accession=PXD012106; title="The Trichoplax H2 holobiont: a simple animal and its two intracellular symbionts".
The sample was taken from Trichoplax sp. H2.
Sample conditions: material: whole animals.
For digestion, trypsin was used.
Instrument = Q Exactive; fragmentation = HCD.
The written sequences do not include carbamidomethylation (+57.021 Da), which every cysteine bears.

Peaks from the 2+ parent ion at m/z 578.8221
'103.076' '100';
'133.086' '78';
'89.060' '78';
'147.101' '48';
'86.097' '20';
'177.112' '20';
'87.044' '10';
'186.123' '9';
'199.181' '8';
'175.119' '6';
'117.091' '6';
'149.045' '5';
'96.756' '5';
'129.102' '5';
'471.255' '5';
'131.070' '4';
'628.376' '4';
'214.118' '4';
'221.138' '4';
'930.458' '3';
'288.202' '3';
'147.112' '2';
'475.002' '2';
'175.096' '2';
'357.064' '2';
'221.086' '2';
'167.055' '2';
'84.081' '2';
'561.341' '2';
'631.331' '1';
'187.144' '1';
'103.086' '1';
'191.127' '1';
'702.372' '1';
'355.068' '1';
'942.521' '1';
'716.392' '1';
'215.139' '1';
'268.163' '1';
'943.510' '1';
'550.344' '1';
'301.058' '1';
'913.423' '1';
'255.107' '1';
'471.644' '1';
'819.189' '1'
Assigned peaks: 175.119 is y1 +R; 288.202 is y2 +L; 631.331 is y5 +DEV; 702.372 is y6 +A; 930.458 is y8 +NN; 913.423 is y8-NH3; 199.181 is a2; 86.097 is Imm-L/I
Interpretation: IINNADEVLR (confidence 0.90)
Mods: none
Theoretical neutral mass: 1155.6248 Da
Precursor mass error: +4.2 ppm
Bonds covered: 5 of 9
Protein: FERM domain-containing protein (TRIADDRAFT_19795, B3RHY4)
Precursor neutral mass: 1155.630 Da